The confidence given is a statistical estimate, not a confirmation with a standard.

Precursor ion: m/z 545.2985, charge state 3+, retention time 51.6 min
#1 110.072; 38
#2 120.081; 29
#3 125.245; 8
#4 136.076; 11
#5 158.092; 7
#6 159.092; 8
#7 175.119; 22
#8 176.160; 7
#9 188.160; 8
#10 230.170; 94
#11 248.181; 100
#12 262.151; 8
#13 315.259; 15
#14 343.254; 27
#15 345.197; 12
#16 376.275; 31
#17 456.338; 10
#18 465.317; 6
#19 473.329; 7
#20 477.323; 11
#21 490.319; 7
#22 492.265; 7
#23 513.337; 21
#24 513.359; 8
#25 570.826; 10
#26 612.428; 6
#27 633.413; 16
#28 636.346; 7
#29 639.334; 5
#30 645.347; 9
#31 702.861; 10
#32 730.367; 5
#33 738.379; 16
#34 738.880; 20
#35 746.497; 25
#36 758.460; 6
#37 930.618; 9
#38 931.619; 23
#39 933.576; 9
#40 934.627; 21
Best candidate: (+229.16)-DFFSK(+229.16)M(+57.02)STR (very low, 35%) or none of these (moderate, 65%)
Ion assignments: 120.081 F immonium; 158.092 y1-NH3; 175.119 y1; 230.170 tag ion; 345.197 b1; 492.265 b2; 636.346 b6++; 639.334 b3; 645.347 y8++

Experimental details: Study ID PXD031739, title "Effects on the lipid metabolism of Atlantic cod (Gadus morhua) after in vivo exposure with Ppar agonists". The sample is from Gadus morhua. Juvenile male Atlantic cod were injected with the Ppar agonists WY-14,643 or GW501516 at low and high dose, or with solvent control. Liver proteomics with TMT 10-plex labelling was used to study effects on lipid metabolism. Recorded for this sample: material: liver. Proteolytic enzyme: trypsin. How were the spectra acquired? On Q Exactive, using HCD.